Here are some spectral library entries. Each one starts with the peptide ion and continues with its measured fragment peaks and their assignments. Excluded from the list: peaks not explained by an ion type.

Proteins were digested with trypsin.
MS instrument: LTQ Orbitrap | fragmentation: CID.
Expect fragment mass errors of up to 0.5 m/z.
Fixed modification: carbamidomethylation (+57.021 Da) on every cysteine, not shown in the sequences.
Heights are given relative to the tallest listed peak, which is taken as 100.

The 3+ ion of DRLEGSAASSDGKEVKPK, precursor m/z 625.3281
-----
• moz: 226.2; relInt: 22; ion: y2-H2O+
• moz: 244.0; relInt: 11; ion: y2+ or a2+
• moz: 393.6; relInt: 17; ion: y7++
• moz: 471.4; relInt: 8; ion: y4+
• moz: 514.2; relInt: 12; ion: b4+
• moz: 571.3; relInt: 10; ion: b5+
• moz: 576.9; relInt: 12; ion: b17+++
• moz: 587.1; relInt: 48; ion: y17+++
• moz: 680.9; relInt: 9; ion: y14++
• moz: 702.7; relInt: 39; ion: b14++
• moz: 742.9; relInt: 10; ion: b15-H2O++
• moz: 752.1; relInt: 17; ion: b15++
• moz: 800.5; relInt: 13; ion: b8+
• moz: 801.6; relInt: 7; ion: b8+ isotope
• moz: 807.0; relInt: 7; ion: b16-H2O++
• moz: 816.2; relInt: 100; ion: b16++
• moz: 969.6; relInt: 5; ion: y9-H2O+
• moz: 974.7; relInt: 8; ion: b10+
• moz: 1089.6; relInt: 32; ion: b11+
• moz: 1090.5; relInt: 6; ion: b11+ isotope
-----
P(correct): 0.99

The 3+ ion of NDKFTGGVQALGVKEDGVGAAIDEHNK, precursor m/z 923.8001
-----
• moz: 509.3; relInt: 8; ion: y4-H2O+
• moz: 527.3; relInt: 15; ion: y4+
• moz: 642.2; relInt: 10; ion: y5+
• moz: 755.5; relInt: 9; ion: y6+
• moz: 819.3; relInt: 6; ion: b8+
• moz: 826.6; relInt: 10; ion: y7+
• moz: 830.8; relInt: 37; ion: b16++
• moz: 847.8; relInt: 45; ion: y25+++
• moz: 867.6; relInt: 7; ion: y17-H2O++
• moz: 875.4; relInt: 17; ion: b26+++
• moz: 908.8; relInt: 9; ion: b18++
• moz: 912.4; relInt: 39; ion: y18++
• moz: 954.5; relInt: 25; ion: y9+
• moz: 955.4; relInt: 11; ion: y9+ isotope
• moz: 1008.1; relInt: 6; ion: b21++
• moz: 1082.4; relInt: 15; ion: y22++
• moz: 1110.5; relInt: 27; ion: y11+
• moz: 1111.5; relInt: 20; ion: y11+ isotope
• moz: 1114.5; relInt: 10; ion: b11-NH3+
• moz: 1122.4; relInt: 30; ion: b23++
• moz: 1133.4; relInt: 70; ion: y23++
• moz: 1207.0; relInt: 100; ion: y24++
• moz: 1270.9; relInt: 9; ion: y25++
• moz: 1336.6; relInt: 7; ion: y13-H2O+
• moz: 1354.6; relInt: 5; ion: y13+
• moz: 1482.6; relInt: 6; ion: y14+
-----
P(correct): 0.99

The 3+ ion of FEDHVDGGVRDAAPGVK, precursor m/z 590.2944
-----
• moz: 249.2; relInt: 8; ion: a2+
• moz: 277.2; relInt: 6; ion: b2+
• moz: 400.3; relInt: 6; ion: y4+
• moz: 460.2; relInt: 19; ion: y14+++
• moz: 492.6; relInt: 64; ion: y15-H2O+++
• moz: 498.5; relInt: 37; ion: y15+++
• moz: 514.1; relInt: 100; ion: y11++
• moz: 529.4; relInt: 8; ion: b4+
• moz: 571.6; relInt: 25; ion: y12++
• moz: 620.9; relInt: 28; ion: y13++
• moz: 689.7; relInt: 31; ion: y14++
• moz: 725.3; relInt: 13; ion: b6-H2O+ or b14-H2O++
• moz: 743.4; relInt: 14; ion: b6+
• moz: 744.4; relInt: 4; ion: b6+ isotope
• moz: 746.9; relInt: 68; ion: y15++
• moz: 811.8; relInt: 11; ion: y16++ or b16++
-----
P(correct): 0.99

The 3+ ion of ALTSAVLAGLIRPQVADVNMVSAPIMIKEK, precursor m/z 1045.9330
-----
• moz: 508.9; relInt: 14; ion: y9++
• moz: 858.8; relInt: 45; ion: y7+
• moz: 859.8; relInt: 31; ion: y7+ isotope
• moz: 879.5; relInt: 15; ion: b10-H2O+ or b18-H2O++
• moz: 897.4; relInt: 20; ion: b10+
• moz: 929.7; relInt: 15; ion: y8+
• moz: 984.8; relInt: 14; ion: y28+++
• moz: 985.9; relInt: 31; ion: y18++
• moz: 1011.0; relInt: 29; ion: b20++ or b11+
• moz: 1016.7; relInt: 35; ion: y9+
• moz: 1115.6; relInt: 56; ion: y10+
• moz: 1116.5; relInt: 15; ion: y10+ isotope
• moz: 1120.5; relInt: 33; ion: y20++
• moz: 1166.8; relInt: 66; ion: b12+
• moz: 1167.8; relInt: 31; ion: b12+ isotope
• moz: 1176.9; relInt: 38; ion: y21++
• moz: 1205.4; relInt: 100; ion: y22++
• moz: 1240.7; relInt: 36; ion: y23++
• moz: 1246.7; relInt: 13; ion: y11+
• moz: 1347.1; relInt: 60; ion: y25++
• moz: 1426.1; relInt: 24; ion: y27++
• moz: 1459.7; relInt: 24; ion: y13+
-----
P(correct): 0.99

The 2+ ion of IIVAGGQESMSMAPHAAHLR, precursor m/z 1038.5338
-----
• moz: 425.4; relInt: 9; ion: y3+
• moz: 496.4; relInt: 12; ion: y4+
• moz: 497.4; relInt: 5; ion: y4+ isotope
• moz: 567.4; relInt: 9; ion: y5+
• moz: 704.5; relInt: 7; ion: y6+
• moz: 768.4; relInt: 3; ion: b8+
• moz: 784.4; relInt: 3; ion: y7-NH3+
• moz: 801.6; relInt: 100; ion: y7+
• moz: 802.6; relInt: 34; ion: y7+ isotope
• moz: 812.0; relInt: 7; ion: y15++
• moz: 840.6; relInt: 7; ion: y16++
• moz: 872.6; relInt: 38; ion: y8+
• moz: 873.6; relInt: 18; ion: y8+ isotope
• moz: 876.2; relInt: 20; ion: y17++
• moz: 925.8; relInt: 20; ion: y18++
• moz: 1003.6; relInt: 11; ion: y9+
• moz: 1004.5; relInt: 6; ion: y9+ isotope
• moz: 1090.6; relInt: 24; ion: y10+
• moz: 1091.6; relInt: 8; ion: y10+ isotope
• moz: 1221.6; relInt: 15; ion: y11+
• moz: 1222.5; relInt: 4; ion: y11+ isotope
• moz: 1257.8; relInt: 4; ion: b13-H2O+
• moz: 1308.5; relInt: 20; ion: y12+
• moz: 1309.6; relInt: 16; ion: y12+ isotope
• moz: 1437.6; relInt: 9; ion: y13+
• moz: 1438.8; relInt: 5; ion: y13+ isotope
• moz: 1509.8; relInt: 7; ion: b15+
• moz: 1510.8; relInt: 5; ion: b15+ isotope
• moz: 1580.8; relInt: 5; ion: b16+
• moz: 1581.7; relInt: 3; ion: b16+ isotope
• moz: 1624.0; relInt: 5; ion: a17+
• moz: 1679.8; relInt: 5; ion: y16+
• moz: 1680.8; relInt: 4; ion: y16+ isotope
• moz: 1789.0; relInt: 4; ion: b18+
• moz: 1790.0; relInt: 3; ion: b18+ isotope
-----
P(correct): 0.99

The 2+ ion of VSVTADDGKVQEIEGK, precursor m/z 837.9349
-----
• moz: 333.4; relInt: 20; ion: y3+
• moz: 387.3; relInt: 19; ion: b4+
• moz: 446.5; relInt: 30; ion: y4+
• moz: 557.3; relInt: 18; ion: y5-H2O+
• moz: 609.5; relInt: 24; ion: y11++
• moz: 644.8; relInt: 21; ion: y12++
• moz: 686.4; relInt: 29; ion: y6-NH3+ or y13-H2O++
• moz: 695.4; relInt: 95; ion: y13++
• moz: 745.2; relInt: 40; ion: b8+
• moz: 802.4; relInt: 82; ion: y7+
• moz: 829.1; relInt: 18; ion: p-H2O++
• moz: 972.5; relInt: 20; ion: b10+
• moz: 987.6; relInt: 81; ion: y9+
• moz: 988.5; relInt: 57; ion: y9+ isotope
• moz: 1100.7; relInt: 15; ion: b11+
• moz: 1102.5; relInt: 80; ion: y10+
• moz: 1103.7; relInt: 40; ion: y10+ isotope
• moz: 1217.5; relInt: 100; ion: y11+
• moz: 1218.6; relInt: 29; ion: y11+ isotope
• moz: 1229.7; relInt: 34; ion: b12+
• moz: 1230.8; relInt: 20; ion: b12+ isotope
• moz: 1270.5; relInt: 13; ion: y12-H2O+
• moz: 1288.8; relInt: 12; ion: y12+
• moz: 1325.7; relInt: 25; ion: b13-NH3+
• moz: 1342.6; relInt: 21; ion: b13+
• moz: 1389.6; relInt: 15; ion: y13+
• moz: 1471.5; relInt: 43; ion: b14+
• moz: 1472.7; relInt: 38; ion: b14+ isotope
-----
P(correct): 0.99